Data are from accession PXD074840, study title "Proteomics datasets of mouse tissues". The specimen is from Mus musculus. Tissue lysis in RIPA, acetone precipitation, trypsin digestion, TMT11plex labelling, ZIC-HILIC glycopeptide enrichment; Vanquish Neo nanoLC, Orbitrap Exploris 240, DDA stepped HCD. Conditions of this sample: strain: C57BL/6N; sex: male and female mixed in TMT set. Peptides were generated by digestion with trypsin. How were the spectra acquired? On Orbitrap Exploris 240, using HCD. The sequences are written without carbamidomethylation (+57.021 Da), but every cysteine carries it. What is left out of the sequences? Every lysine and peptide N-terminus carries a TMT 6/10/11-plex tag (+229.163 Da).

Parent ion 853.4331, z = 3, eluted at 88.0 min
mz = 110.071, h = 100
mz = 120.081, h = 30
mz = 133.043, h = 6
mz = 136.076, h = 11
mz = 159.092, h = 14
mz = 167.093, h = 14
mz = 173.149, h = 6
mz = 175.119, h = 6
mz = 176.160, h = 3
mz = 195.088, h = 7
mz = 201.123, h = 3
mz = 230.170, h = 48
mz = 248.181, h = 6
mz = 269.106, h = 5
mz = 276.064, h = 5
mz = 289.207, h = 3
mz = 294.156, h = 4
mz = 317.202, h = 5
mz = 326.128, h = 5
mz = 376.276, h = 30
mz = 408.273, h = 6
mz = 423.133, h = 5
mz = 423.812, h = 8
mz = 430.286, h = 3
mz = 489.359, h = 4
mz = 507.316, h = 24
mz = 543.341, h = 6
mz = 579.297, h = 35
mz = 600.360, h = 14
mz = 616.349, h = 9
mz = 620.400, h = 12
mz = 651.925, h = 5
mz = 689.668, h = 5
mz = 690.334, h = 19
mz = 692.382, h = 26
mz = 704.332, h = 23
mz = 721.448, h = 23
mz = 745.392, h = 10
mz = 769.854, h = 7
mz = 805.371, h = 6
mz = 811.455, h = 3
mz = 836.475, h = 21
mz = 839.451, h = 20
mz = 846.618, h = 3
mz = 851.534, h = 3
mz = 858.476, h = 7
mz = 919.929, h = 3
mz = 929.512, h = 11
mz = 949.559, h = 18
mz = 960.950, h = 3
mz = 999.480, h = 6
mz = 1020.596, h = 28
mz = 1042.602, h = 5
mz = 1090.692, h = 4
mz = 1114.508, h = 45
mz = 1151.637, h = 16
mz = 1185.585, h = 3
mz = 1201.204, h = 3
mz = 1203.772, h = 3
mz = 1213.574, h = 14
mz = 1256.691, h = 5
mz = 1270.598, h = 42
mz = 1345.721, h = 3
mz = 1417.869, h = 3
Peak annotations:
| m/z | ion |
|---|---|
| 110.071 | Imm-H |
| 120.081 | Imm-F |
| 133.043 | Imm-C(cam) |
| 167.093 | int. GH-CO |
| 195.088 | int. GH |
| 230.170 | whole tag |
| 269.106 | int. HM |
| 276.064 | int. CD |
| 289.207 | a1 |
| 294.156 | int. VGH |
| 317.202 | b1 |
| 326.128 | int. GHM |
| 376.276 | y1 |
| 423.133 | int. FCD |
| 507.316 | y2 |
| 579.297 | b3 |
| 620.400 | y3 |
| 692.382 | b4 |
| 704.332 | b10++ |
| 721.448 | y4 |
| 769.854 | b11++ |
| 805.371 | b12++ |
| 811.455 | a5 |
| 836.475 | y5 |
| 839.451 | b5 |
| 949.559 | y6 |
| 960.950 | b15-H2O++ |
| 999.480 | b6 |
| 1020.596 | y7 |
| 1114.508 | b7 |
| 1151.637 | y8 |
| 1185.585 | a8 |
| 1213.574 | b8 |
| 1270.598 | b9 |
| 1345.721 | y10 |
Best hit: SFDIFCDVGHMALDTLMK (99%)
Elemental formula: C108[13C]8H182N24[15N]2O32S3 | Backbone bonds with an ion: 16 of 17 | From protein: Cytochrome P450 4B1 (Cyp4b1, Q64462) | Residues: 177-194 | Observed mass: 2557.277 Da | Residues whose order the peaks leave open: F2-D3
Likely interfering peptide: SLADELALVDVLEDKLK, 3+, precursor 853.51. Ions: b2 430.286, y2 489.359, b4 616.349, b5 745.392, y3 846.618, b6 858.476, b7 929.512, b8 1042.602, y5 1090.692, y6 1203.772, b10 1256.691, y8 1417.869